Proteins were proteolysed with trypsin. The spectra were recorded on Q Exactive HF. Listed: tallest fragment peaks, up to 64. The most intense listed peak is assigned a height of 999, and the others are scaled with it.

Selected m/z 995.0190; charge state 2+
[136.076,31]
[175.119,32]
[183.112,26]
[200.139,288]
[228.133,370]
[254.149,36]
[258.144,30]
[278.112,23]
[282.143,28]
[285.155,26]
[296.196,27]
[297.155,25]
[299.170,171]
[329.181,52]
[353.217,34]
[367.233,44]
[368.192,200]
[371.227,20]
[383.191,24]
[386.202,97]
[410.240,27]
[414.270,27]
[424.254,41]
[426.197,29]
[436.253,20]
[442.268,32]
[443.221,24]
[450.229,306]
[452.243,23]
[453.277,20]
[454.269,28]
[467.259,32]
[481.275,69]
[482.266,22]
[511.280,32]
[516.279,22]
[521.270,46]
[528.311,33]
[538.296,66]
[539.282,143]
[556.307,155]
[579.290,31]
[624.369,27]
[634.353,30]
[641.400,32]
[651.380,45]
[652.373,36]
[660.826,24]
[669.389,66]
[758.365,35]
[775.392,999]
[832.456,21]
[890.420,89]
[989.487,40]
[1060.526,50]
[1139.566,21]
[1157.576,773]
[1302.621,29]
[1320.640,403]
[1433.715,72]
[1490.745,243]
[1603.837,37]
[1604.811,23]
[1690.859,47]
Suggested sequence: NIASLGIYPAVDPLDSTSR
Reliability: 99%
PTMs: none
Elemental formula: C87H141N23O30
Calculated monoisotopic mass: 1988.0215 Da
Precursor mass error: +1.0 ppm
Matched intensity: 87%
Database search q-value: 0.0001
Order not shown by the fragments: N1-I2, P13-D15, S16-S18
Matched peaks: 175.119 y1 +R, 450.229 y4 +STS, 775.392 y7 +PLD, 890.420 y8 +D, 989.487 y9 +V, 1060.526 y10 +A, 1157.576 y11 +P, 579.290 y11 2+, 1320.640 y12 +Y, 660.826 y12 2+, 1433.715 y13 +I, 1490.745 y14 +G, 1603.837 y15 +L, 1690.859 y16 +S, 228.133 b2 +NI, 299.170 b3 +A, 386.202 b4 +S, 556.307 b6 +LG, 669.389 b7 +I, 832.456 b8 +Y, 758.365 y7-NH3, 1139.566 y11-H2O, 1302.621 y12-H2O, 282.143 b3-NH3, 368.192 b4-H2O, 481.275 b5-H2O, 538.296 b6-H2O, 539.282 b6-NH3, 651.380 b7-H2O, 200.139 a2, 528.311 a6, 641.400 a7, 258.144 internal SLG, 329.181 internal ASLG, 371.227 internal SLGI, 383.191 internal PAVD, 136.076 immonium Y